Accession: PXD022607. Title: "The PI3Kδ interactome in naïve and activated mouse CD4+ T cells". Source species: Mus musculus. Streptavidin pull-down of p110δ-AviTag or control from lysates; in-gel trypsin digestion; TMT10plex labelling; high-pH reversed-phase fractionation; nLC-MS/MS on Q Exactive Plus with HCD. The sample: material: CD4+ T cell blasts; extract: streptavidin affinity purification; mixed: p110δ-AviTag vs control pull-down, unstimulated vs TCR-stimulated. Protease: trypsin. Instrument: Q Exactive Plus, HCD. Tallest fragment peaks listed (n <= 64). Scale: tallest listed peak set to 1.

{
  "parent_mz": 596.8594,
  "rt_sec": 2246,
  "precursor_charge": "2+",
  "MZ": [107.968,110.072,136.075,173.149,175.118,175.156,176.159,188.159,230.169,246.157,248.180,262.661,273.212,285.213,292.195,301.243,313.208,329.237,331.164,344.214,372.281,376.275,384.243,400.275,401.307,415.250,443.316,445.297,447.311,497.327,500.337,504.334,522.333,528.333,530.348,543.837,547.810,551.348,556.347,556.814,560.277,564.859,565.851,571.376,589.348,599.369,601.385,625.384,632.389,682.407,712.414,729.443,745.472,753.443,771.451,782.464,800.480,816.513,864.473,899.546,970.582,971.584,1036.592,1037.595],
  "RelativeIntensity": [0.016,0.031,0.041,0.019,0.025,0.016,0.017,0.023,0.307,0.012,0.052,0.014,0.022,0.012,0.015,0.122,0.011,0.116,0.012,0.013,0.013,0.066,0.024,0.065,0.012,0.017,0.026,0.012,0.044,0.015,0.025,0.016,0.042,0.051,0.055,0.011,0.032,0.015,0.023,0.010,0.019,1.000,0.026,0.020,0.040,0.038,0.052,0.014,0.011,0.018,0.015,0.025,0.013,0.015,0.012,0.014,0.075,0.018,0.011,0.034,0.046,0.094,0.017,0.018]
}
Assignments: cleaved tag (230.169), a1 (301.243), b1 (329.237), a2 (372.281), y1 (376.275), b2 (400.275), y2 (447.311), a3 (500.337), b3 (528.333), y3-CH4SO (530.348), parent-CH4SO^2 (564.859), a4 (571.376), b4 (599.369), y4-CH4SO (601.385), b5-CH4SO (682.407), y5-CH4SO (729.443), b6-CH4SO (753.443), y6-CH4SO (800.480), y6 (864.473)
Peptide call: [+229.1629]-VAQAM[+15.9949]AK[+229.1629] 0.99
PTMs: a TMT 6/10/11-plex tag on the N-terminus, oxidation on M5 and a TMT 6/10/11-plex tag on K7
Formula: C46[13C]8H95N11[15N]2O14S
Share of listed intensity explained: 68%
Bonds covered: 6 of 6
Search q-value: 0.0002
Organism: Mus musculus
Neutral mass: 1191.704 Da